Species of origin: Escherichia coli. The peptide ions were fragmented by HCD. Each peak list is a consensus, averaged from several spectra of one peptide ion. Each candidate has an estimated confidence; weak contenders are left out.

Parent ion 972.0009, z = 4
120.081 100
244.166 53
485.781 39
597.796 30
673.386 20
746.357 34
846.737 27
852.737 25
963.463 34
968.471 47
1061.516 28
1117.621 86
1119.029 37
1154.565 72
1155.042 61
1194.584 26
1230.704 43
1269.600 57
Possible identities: {"GSVQHLGSGVSGQLAENKDAWDAFTVLFPSITASGIPK": "90%"}
Mods: none
Intensity explained: 76%
Assignments: 120.081 [Imm-F], 244.166 [y2], 485.781 [y10^2+], 597.796 [b13^2+], 673.386 [y7], 746.357 [b22^3+], 852.737 [b25^3+], 968.471 [b20^2+], 1061.516 [b21^2+], 1117.621 [y11], 1119.029 [b22^2+], 1194.584 [b13], 1230.704 [y12], 1269.600 [b25-H2O^2+]